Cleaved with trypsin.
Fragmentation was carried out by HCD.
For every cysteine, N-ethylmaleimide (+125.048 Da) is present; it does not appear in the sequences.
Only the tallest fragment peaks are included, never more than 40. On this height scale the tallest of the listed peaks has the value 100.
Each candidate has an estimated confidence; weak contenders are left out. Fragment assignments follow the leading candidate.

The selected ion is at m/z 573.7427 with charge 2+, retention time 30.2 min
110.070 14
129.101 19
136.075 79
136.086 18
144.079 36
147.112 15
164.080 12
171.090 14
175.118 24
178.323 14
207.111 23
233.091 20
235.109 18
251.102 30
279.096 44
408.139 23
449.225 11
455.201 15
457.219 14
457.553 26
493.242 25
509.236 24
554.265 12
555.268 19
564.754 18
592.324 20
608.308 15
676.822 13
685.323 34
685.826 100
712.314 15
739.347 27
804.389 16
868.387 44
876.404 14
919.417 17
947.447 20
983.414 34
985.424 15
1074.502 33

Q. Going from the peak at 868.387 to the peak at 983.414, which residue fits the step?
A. The gap is 115.027, which matches aspartate (D), residue mass 115.027.

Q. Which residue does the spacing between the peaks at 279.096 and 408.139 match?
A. The two peaks differ by 129.043; this matches glutamate (E), residue mass 129.043.

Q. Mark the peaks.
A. y1 +K 147.112, y4 +SQM[Oxidation] 509.236, y5 +V 608.308, y6 +M 739.347, y7 +E 868.387, y8 +D 983.414, b2 +YD 279.096, b3 +E 408.139, y1-H2O 129.101, y7-CH4SO 804.389, y8-CH4SO 919.417, a2 251.102, Y immonium 136.075

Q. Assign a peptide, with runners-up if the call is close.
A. YDEMVSQM[Oxidation]K [98%]

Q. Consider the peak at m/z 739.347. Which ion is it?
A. It is y6 at m/z 739.347: the last 6 residues (MVSQMK), charge 1+.

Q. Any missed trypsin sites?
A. None.

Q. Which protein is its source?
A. RHTO0S02e05248g1_1 (RHTO0S_02e05248g, A0A061APK9, Rhodotorula toruloides), residues 23 to 31; it is shared, with other genes numbering 1.

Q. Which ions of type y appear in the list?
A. y1, y4, y5, y6, y7 and y8.